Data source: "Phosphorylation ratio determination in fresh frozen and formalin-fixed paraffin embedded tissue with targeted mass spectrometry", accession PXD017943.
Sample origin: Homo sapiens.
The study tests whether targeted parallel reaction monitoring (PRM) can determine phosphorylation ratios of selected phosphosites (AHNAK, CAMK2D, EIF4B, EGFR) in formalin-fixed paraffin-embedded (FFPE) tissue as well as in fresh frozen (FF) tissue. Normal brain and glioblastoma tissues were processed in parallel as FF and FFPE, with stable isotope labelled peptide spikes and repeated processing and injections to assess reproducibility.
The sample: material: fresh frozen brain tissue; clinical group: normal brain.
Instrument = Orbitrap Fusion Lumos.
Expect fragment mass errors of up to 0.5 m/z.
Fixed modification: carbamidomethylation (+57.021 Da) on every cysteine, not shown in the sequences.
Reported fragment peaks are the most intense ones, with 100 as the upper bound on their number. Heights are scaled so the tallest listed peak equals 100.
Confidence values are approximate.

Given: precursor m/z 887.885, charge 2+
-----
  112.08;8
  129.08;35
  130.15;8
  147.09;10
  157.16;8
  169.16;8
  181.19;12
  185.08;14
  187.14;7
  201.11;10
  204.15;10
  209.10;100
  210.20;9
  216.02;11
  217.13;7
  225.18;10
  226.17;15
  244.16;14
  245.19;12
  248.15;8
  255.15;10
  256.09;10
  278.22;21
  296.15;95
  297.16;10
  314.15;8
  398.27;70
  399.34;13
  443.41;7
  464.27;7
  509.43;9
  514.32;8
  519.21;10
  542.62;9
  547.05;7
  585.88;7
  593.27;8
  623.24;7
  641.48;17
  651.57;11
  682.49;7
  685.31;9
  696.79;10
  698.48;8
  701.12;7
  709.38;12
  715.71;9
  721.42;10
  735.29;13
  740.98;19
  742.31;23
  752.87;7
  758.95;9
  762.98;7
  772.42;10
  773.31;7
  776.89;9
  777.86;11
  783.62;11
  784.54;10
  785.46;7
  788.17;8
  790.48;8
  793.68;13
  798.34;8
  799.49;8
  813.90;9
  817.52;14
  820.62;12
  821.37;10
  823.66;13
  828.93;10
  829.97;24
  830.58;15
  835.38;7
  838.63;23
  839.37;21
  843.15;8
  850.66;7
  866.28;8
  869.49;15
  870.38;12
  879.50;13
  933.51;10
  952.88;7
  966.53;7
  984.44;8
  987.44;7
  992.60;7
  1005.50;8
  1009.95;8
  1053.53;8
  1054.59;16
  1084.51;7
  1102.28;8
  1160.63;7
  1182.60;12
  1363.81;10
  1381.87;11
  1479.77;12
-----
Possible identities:
1. AHSPAEGASVESSS[Phospho]PGPK | 0.80
2. AHSPAEGASVESS[Phospho]SPGPK | 0.05
3. AHSPAEGAS[Phospho]VESSSPGPK | 0.05
4. AHSPAEGASVES[Phospho]SSPGPK | 0.05
The peaks do not settle the modification site.
From protein: Folliculin (FLCN, Q8NFG4); Location: 60-77; Species: Homo sapiens; Neutral mass: 1773.755 Da
Matched peaks (top candidate): y1 at 147.09, y2 at 244.16, y4 at 398.27, y10 at 1054.59, y12 at 1182.60, y15 at 1479.77, b2 at 209.10, b3 at 296.15, b5 at 464.27, b6 at 593.27, b8 at 721.42, y1-H2O at 129.08, y2-H2O at 226.17, y9-H3PO4 at 869.49, y11-H3PO4++ at 514.32, y12-H3PO4 at 1084.51, b3-H2O at 278.22, b9-H2O at 790.48, a2 at 181.19, y4 13C at 399.34